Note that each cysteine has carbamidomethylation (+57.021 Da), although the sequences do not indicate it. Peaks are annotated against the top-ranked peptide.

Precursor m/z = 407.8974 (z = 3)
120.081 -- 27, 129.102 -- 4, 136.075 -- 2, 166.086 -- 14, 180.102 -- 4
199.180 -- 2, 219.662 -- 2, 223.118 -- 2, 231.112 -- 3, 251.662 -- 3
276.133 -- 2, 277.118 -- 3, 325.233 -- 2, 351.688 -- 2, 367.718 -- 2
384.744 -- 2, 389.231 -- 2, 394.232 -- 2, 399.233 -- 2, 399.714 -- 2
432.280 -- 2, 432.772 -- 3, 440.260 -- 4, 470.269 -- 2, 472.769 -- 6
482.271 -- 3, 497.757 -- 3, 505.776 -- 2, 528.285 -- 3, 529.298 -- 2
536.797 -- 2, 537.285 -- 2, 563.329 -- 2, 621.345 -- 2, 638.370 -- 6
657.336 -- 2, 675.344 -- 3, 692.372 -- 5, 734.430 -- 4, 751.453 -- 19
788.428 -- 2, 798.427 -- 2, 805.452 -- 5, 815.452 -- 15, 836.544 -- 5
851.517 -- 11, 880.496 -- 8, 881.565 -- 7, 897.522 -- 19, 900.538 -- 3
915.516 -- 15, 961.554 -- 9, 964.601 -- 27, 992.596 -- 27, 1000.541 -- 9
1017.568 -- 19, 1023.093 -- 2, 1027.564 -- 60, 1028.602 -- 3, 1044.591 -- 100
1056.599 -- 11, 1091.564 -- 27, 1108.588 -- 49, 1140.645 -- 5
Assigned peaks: imm F at 120.081; y(1) at 166.086; y(2)-H2O at 276.133; y(2)-NH3 at 277.118; a(3) at 389.231; int. RIE at 399.233; b(6)-NH3++ at 399.714; y(7)-NH3++ at 472.769; y(4) at 563.329; y(5)-NH3 at 675.344; y(5) at 692.372; b(6)-CH4SO at 751.453; y(6)-NH3 at 788.428; b(6)-NH3 at 798.427; y(6) at 805.452; b(6) at 815.452; y(7) at 961.554; b(8)-CH4SO at 992.596; a(8) at 1028.602; y(8)-CH4SO at 1044.591; b(8) at 1056.599; y(8)-NH3 at 1091.564; y(8) at 1108.588
Top hit: LM[+15.9949]RIERLQF
Estimated confidence: 99%
Other candidates: none found
Modified residues: oxidation on M2 | Molecular formula: C54H92N16O14S | Explained intensity: 56% | Bond coverage: 7 of 8 | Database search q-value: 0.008 | Protein match: COP9 signalosome complex subunit 1 (GPS1, Q13098) | Location: 54-62 | Precursor neutral mass: 1220.670 Da | Stretches of unproven order: L7-Q8

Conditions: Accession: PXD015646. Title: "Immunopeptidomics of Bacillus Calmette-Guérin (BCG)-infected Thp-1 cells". Sample preparation did not include digestion with a protease. Data acquired on Orbitrap Fusion Lumos.